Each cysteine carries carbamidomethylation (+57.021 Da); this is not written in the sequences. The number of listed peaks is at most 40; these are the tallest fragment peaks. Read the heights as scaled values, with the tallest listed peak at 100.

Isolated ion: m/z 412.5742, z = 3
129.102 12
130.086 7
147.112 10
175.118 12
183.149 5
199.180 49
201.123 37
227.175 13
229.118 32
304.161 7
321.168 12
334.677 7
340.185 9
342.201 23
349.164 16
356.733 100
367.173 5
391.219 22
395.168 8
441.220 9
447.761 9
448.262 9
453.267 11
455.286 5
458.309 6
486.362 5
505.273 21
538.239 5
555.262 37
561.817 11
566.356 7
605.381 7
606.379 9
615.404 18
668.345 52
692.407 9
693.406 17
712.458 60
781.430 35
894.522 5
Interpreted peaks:
668.345: y5
199.180: a2
201.123: internal-LD-28
555.262: y4
781.430: y6
229.118: internal-LD
342.201: b3
391.219: y6^2
505.273: y8^2
227.175: b2
175.118: y1
561.817: y9^2
448.262: y7^2 13C
441.220: y3
447.761: y7^2
334.677: y5^2
304.161: y2
455.286: b4
538.239: y4-17
894.522: y7
Proposed sequence: LLDLLLNHER
Match confidence: 99%
Molecular formula: C55H94N16O16 | Error: -2.1 ppm | Order not shown by the fragments: none

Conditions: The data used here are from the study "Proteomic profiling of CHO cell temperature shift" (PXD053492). The sample under study is from Cricetulus griseus. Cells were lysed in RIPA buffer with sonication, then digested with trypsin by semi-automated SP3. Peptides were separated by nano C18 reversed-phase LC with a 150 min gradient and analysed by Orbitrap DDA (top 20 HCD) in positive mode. Recorded for this sample: strain: CHO-K1 (monoclonal antibody producing); material: cells; medium: SFM-II; treatment: temperature shift to 31 °C. The enzyme used for digestion was trypsin. Instrument and fragmentation method: Orbitrap Eclipse, HCD.